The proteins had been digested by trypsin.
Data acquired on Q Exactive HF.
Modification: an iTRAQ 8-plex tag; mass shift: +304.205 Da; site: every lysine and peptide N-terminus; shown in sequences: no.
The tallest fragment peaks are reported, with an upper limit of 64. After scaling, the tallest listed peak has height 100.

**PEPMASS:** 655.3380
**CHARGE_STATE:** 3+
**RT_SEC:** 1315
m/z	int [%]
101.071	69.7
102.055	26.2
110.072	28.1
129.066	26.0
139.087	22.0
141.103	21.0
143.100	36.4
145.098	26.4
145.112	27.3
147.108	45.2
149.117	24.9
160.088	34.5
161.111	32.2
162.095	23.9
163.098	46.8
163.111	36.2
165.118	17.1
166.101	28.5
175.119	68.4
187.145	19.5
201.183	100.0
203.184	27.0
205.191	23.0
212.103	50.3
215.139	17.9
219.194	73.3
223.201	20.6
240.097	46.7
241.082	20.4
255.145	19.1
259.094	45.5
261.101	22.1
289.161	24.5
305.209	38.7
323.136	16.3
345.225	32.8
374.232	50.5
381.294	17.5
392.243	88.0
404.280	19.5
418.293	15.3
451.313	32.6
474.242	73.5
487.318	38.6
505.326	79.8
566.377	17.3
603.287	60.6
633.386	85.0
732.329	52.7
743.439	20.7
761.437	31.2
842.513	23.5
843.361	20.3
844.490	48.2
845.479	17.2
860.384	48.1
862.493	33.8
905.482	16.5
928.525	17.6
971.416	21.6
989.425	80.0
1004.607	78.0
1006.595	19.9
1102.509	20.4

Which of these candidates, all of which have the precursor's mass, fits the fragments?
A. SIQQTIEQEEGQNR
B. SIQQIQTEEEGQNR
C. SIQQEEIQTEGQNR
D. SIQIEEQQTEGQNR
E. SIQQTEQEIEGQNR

(A)
Compare the matched b and y ions: 13 for A, 9 for B, 8 for C, 7 for D and 10 for E.

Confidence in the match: firm
Ions assigned: imm(Q) 101.071, imm(E) 102.055, y1 175.119, y2 289.161, intact tag 305.209, b1 392.243, y4 474.242, b2-H2O 487.318, b2 505.326, y5 603.287, b3 633.386, y6 732.329, b4-H2O 743.439, b4 761.437, y7-NH3 843.361, b5-H2O 844.490, y7 860.384, b5 862.493, y8-H2O 971.416, y8 989.425, y9 1102.509